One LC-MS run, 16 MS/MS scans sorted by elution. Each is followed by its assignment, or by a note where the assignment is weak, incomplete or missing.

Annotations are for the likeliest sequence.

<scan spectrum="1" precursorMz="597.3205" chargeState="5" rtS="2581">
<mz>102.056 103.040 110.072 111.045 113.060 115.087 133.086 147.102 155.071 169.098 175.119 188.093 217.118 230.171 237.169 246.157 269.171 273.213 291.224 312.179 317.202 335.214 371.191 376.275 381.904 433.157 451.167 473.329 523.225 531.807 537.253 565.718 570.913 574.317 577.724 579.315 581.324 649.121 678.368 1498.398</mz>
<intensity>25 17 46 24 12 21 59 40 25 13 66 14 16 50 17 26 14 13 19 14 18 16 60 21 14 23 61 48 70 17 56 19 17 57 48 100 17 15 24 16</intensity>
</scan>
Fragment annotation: none made
ID: unidentified

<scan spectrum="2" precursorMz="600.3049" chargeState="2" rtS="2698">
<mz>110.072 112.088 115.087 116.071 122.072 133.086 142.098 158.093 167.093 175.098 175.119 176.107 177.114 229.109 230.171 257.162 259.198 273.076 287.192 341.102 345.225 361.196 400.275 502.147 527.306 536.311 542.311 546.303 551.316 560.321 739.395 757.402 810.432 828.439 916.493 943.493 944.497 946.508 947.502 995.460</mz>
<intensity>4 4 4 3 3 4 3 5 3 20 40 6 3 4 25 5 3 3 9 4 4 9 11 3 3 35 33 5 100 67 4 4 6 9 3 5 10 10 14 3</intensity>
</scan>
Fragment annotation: {"y1": 175.119, "y3": 345.225, "y5": 546.303, "b1": 287.192, "b2": 400.275, "y1-NH3": 158.093, "y2-NH3": 257.162, "b6-H3PO4": 757.402, "b7-H3PO4": 828.439, "a1": 259.198, "p-H3PO4++": 551.316, "imm(R-NH3)": 112.088, "intact tag": 230.171}
ID: [+229.1629]-GLSS[+79.9663]NSAVR - 50% / [+229.1629]-GLS[+79.9663]SNSAVR - 35%
The fragments leave the site open.

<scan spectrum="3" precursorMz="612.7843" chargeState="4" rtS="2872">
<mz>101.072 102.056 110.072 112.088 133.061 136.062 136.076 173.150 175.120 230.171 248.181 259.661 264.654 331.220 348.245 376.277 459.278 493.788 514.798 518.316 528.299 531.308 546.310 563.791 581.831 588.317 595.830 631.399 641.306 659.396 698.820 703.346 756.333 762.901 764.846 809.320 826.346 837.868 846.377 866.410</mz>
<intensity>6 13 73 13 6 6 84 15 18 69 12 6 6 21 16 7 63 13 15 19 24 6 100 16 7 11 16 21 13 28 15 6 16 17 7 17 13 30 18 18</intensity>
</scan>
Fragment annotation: none made
ID: unidentified

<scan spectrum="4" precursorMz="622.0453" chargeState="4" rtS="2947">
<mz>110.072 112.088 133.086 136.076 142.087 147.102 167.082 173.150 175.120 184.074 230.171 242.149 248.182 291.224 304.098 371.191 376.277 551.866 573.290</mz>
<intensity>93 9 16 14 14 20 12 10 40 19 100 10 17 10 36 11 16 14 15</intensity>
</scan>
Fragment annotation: none made
ID: none found

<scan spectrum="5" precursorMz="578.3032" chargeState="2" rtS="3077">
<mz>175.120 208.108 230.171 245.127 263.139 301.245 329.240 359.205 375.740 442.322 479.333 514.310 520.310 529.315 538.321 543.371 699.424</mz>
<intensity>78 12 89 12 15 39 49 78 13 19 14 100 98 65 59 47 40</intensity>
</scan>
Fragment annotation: {"y1": 175.120, "y3": 359.205, "b1": 329.240, "b2": 442.322, "b3": 543.371, "y2-NH3": 245.127, "b5-H3PO4": 699.424, "a1": 301.245, "p-H3PO4++": 529.315, "intact tag": 230.171}
ID: [+229.1629]-VLTSS[+79.9663]PSR - 70% / [+229.1629]-VLTS[+79.9663]SPSR - 5%
The fragments leave the site open.

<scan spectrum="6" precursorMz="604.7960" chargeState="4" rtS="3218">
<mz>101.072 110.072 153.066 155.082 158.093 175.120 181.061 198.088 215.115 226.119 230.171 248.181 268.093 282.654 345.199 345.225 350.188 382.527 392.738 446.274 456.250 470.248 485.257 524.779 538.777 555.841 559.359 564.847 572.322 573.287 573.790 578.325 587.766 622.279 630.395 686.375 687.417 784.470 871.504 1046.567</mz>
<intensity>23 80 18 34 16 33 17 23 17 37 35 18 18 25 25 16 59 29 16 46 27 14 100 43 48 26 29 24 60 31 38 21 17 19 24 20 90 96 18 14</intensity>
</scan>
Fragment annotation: none made
ID: unidentified

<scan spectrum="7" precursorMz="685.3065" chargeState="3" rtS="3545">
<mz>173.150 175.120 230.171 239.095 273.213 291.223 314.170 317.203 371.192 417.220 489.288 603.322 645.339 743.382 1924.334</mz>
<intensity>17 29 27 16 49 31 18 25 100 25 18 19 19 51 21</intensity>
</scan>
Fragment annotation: none made
ID: none found

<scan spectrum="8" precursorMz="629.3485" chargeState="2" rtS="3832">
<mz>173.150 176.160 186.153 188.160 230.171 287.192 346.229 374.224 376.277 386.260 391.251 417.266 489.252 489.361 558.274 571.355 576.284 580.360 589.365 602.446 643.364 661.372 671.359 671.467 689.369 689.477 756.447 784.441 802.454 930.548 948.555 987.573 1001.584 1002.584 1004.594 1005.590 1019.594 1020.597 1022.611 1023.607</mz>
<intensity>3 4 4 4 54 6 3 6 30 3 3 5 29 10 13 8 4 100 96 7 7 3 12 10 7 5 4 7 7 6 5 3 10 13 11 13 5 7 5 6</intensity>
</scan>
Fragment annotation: {"y1": 376.277, "y2": 489.361, "y3": 602.446, "b1": 287.192, "b2": 374.224, "b3": 489.252, "y4-H3PO4": 671.467, "b4-H3PO4": 558.274, "b5-H3PO4": 671.359, "b6-H3PO4": 784.441, "a2": 346.229, "p-H3PO4++": 580.360, "intact tag": 230.171}
ID: [+229.1629]-GSDS[+79.9663]LIK[+229.1629] - 45% / [+229.1629]-GSDS[+79.9663]IIK[+229.1629] - 45%
The sequence fits with Ile and with Leu.

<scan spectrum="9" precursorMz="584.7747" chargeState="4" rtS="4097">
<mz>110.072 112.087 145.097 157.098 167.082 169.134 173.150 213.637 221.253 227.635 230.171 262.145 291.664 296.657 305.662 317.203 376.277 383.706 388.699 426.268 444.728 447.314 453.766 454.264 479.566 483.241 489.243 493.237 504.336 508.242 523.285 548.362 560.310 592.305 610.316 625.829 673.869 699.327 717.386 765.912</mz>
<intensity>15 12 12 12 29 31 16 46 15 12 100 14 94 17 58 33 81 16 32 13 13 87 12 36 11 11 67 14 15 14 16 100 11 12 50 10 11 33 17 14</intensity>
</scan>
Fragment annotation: none made
ID: unknown

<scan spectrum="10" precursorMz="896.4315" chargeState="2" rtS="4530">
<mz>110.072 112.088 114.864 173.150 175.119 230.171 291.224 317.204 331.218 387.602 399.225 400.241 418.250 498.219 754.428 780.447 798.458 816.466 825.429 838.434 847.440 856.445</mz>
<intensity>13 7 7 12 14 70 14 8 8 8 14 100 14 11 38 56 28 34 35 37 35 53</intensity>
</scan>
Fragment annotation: {"y1": 175.119, "y2": 331.218, "y3": 498.219, "b1": 317.204, "y3-H3PO4": 400.241, "b6-H2O": 856.445, "p-H3PO4++": 847.440, "imm(H)": 110.072, "imm(R-NH3)": 112.088, "intact tag": 230.171}
ID: [+229.1629]-SRASENPAHDS[+79.9663]RR - 45% / [+229.1629]-SRAS[+79.9663]ENPAHDSRR - 20% / [+229.1629]-S[+79.9663]RASENPAHDSRR - 5%
The fragments leave the site open.

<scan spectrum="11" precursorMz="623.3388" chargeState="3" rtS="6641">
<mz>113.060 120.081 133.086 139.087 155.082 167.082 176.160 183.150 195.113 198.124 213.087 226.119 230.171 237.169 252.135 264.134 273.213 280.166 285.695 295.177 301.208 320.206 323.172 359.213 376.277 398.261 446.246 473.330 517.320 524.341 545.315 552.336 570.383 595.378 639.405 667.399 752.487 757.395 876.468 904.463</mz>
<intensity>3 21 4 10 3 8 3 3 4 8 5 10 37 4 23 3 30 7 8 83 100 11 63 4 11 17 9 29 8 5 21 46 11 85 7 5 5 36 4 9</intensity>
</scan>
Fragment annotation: none made
ID: unknown

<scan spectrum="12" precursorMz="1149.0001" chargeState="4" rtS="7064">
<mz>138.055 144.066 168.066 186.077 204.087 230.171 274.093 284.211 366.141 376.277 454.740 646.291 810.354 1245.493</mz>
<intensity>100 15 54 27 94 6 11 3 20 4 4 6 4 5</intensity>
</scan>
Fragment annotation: none made
ID: no reliable match

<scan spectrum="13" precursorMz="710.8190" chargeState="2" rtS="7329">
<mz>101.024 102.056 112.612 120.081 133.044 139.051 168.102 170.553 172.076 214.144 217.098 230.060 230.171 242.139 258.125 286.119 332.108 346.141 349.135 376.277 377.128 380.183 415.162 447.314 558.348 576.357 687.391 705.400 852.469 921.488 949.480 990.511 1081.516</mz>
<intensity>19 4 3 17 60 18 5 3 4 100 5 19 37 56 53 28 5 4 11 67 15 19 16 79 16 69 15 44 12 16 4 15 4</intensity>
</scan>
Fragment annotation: {"y1": 376.277, "y2": 447.314, "y3": 576.357, "y3-H2O": 558.348, "imm(E)": 102.056, "intact tag": 230.171}
ID: [+42.0106]-M[+15.9949]PYS[+79.9663]EVEAK[+229.1629] - 45%

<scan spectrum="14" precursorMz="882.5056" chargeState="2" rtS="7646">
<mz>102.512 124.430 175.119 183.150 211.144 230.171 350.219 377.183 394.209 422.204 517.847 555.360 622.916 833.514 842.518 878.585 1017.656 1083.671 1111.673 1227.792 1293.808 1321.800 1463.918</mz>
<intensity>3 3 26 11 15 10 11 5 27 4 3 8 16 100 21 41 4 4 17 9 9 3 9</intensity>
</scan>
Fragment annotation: none made
ID: unassigned

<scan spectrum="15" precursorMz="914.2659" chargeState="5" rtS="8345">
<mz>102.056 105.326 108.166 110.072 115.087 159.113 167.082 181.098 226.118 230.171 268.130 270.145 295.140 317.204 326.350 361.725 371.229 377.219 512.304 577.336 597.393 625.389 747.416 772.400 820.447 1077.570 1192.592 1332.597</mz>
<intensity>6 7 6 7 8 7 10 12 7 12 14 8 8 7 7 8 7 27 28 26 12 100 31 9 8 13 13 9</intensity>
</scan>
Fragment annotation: none made
ID: not identified

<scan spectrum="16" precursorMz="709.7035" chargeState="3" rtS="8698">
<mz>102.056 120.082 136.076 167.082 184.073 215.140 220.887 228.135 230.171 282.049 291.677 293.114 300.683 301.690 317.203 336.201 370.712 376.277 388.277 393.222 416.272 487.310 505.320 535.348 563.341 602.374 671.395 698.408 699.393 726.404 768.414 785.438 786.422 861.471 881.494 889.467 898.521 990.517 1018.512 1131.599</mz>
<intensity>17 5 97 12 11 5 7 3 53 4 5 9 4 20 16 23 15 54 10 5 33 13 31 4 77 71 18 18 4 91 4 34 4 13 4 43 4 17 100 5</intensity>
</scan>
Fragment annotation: none made
ID: unknown

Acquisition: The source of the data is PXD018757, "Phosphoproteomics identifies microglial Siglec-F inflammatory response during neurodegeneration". Sampled organism(s): Mus musculus. Protein cleavage by trypsin. Fragmentation was carried out by HCD.